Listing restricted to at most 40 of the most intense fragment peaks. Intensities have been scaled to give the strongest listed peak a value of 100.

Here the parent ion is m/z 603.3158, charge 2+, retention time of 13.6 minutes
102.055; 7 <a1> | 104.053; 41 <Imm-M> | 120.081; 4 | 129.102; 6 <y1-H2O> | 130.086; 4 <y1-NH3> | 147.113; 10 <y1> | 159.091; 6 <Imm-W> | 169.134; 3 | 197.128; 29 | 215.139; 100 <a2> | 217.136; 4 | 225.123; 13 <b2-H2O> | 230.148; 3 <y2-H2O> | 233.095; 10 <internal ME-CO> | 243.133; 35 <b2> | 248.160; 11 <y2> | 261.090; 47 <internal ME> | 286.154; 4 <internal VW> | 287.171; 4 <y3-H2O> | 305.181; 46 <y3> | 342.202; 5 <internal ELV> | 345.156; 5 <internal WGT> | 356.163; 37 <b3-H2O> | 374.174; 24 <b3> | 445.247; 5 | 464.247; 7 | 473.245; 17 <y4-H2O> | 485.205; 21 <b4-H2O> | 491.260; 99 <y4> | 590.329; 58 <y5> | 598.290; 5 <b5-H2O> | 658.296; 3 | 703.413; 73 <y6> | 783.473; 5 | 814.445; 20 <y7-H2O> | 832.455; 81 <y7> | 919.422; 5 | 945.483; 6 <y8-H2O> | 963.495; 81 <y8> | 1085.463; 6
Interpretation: ELMELVWGTK - 0.99
Elemental formula: C55H88N12O16S; Theoretical neutral mass: 1204.6162 Da; Error: +0.7 ppm; Share of listed intensity explained: 92%; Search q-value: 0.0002; Order not shown by the fragments: E1-L2

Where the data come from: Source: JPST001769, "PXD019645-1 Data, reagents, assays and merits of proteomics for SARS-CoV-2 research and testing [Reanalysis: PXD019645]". The peptides come from proteins digested with trypsin. Mass spectrometer used: Orbitrap Fusion Lumos.